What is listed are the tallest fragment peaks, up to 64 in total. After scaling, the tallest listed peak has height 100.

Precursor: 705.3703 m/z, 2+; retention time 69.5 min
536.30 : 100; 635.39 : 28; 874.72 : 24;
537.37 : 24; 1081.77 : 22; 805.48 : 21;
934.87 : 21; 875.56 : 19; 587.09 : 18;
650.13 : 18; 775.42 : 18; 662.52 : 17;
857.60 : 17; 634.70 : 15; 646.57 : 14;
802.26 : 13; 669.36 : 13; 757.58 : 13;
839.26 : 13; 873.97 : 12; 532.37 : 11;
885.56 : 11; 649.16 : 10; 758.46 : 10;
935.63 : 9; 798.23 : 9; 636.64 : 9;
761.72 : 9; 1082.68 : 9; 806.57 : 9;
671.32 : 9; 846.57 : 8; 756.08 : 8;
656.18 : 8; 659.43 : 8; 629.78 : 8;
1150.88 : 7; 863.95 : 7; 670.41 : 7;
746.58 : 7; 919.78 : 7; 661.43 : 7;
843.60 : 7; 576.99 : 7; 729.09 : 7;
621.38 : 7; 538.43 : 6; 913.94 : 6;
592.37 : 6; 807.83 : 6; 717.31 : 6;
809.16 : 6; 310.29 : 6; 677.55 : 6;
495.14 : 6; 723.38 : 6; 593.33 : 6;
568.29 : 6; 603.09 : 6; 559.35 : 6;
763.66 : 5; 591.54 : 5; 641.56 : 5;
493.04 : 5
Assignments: [(310.29, "y2"), (536.30, "y4"), (635.39, "y5"), (805.48, "y7"), (775.42, "b8"), (537.37, "y4 M+1"), (806.57, "y7 M+1")]
Match: SAGLFEVAVPEYK
Confidence in the match: 99%
Theoretical neutral mass: 1408.7238 Da
Mass error: +1.6 ppm
Intensity explained: 27%
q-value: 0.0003
Source protein: Dynein axonemal heavy chain 17 (DNAH17, A0A8V1ALF6)
Location: 1245-1257
Residues the ladder does not order: S1-E6, V7-A8, P10-E11, Y12-K13

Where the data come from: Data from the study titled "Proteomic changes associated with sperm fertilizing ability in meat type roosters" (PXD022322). The biological source of the sample is Gallus gallus. Proteins were digested with trypsin. Run on LTQ Orbitrap Velos. Expect fragment mass errors of up to 0.5 m/z.